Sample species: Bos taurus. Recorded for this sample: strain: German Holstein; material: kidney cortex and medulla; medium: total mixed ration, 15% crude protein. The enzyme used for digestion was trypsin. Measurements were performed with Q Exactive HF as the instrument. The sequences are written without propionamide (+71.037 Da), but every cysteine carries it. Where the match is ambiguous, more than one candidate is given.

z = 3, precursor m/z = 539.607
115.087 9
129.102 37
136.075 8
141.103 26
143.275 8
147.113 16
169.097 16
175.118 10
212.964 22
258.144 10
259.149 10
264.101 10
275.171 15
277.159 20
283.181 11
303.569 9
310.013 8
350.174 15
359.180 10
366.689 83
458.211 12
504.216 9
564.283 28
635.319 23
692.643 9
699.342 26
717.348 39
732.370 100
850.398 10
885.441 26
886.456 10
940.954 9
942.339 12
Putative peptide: KTAQSNSPAPASAMAGK
Match confidence: 90%
Elemental formula: C66H113N21O24S
Bond coverage: 6 of 16
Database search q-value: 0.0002
Order not fixed by the main ion series: K1-S7, P8-A9, S12-M14, A15-G16
Annotation:
129.10,y(1)-H2O
141.10,PA-CO internal
147.11,y(1)
169.10,PA internal
258.14,y(3)-NH3
275.17,y(3)
350.17,b(7)-H2O++
359.18,b(7)++
366.69,y(8)++
564.28,y(6)
635.32,y(7)
699.34,b(7)-H2O
717.35,b(7)
732.37,y(8)
885.44,b(9)